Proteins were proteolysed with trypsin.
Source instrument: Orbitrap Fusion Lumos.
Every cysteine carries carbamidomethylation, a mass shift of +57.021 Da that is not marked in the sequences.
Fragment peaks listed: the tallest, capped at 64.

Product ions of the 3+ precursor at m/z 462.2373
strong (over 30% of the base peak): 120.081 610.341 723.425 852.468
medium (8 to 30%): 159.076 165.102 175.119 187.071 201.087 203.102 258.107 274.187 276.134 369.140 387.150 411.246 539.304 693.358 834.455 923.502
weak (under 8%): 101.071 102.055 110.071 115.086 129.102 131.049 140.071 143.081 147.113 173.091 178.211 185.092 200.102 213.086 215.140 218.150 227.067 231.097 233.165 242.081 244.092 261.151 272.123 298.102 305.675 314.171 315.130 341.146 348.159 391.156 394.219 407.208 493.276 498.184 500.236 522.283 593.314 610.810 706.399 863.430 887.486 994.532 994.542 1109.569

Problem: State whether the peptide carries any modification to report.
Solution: Nope.

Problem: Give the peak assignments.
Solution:
101.071: immonium Q
102.055: immonium E
110.071: immonium H
115.086: internal-AA-CO
120.081: immonium F
143.081: internal-AA
159.076: internal-DA-CO
173.091: internal-AE-CO
175.119: y1
187.071: internal-DA
200.102: internal-AQ
201.087: internal-AE
244.092: internal-QD
258.107: internal-DAA
272.123: internal-AAE
274.187: y2
276.134: b2
305.675: y5++
314.171: internal-AEL
315.130: internal-QDA
387.150: internal-DAAE
391.156: b3
394.219: y3-NH3
411.246: y3
522.283: y4-NH3
539.304: y4
593.314: y5-NH3
610.341: y5
610.810: y11-NH3++
706.399: y6-NH3
723.425: y6
834.455: y7-H2O
852.468: y7
923.502: y8
994.542: y9
1109.569: y10

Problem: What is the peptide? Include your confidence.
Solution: FQDAAELAQHVR
Confidence: 99%